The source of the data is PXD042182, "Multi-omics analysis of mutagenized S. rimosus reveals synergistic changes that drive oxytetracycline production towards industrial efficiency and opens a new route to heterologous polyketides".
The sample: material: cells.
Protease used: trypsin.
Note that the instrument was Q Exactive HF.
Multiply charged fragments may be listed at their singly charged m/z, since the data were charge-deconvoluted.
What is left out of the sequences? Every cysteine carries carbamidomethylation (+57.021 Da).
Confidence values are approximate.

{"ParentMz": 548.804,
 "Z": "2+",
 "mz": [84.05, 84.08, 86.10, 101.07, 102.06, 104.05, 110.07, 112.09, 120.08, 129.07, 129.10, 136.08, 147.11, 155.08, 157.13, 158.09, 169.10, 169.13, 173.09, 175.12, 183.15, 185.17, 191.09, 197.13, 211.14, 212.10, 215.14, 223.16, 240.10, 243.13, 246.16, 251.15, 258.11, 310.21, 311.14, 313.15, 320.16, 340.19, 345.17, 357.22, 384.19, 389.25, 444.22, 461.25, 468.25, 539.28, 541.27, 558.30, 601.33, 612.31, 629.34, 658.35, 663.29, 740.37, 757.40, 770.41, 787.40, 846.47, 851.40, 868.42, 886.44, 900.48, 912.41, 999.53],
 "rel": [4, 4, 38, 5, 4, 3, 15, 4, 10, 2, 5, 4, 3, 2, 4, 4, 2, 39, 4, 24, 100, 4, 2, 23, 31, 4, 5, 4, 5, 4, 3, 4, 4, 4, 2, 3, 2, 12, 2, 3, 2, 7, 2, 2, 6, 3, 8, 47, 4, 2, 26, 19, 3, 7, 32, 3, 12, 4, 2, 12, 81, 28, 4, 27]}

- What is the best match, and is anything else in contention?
  PVLEGPDITR [0.99]

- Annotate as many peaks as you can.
  84.05,immonium E-H2O
86.10,immonium L/I
102.06,immonium E
112.09,immonium R-NH3
158.09,y1-NH3
169.13,a2
175.12,y1
197.13,b2
310.21,b3
389.25,y3
601.33,y5
658.35,y6
787.40,y7
900.48,y8

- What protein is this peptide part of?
  Bifunctional protein PyrR (pyrR, A0ABY3ZAZ3), residues 11 to 20.

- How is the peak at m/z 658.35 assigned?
  For m/z 658.35, the assignment is y6: the last 6 residues (GPDITR), charge 1+.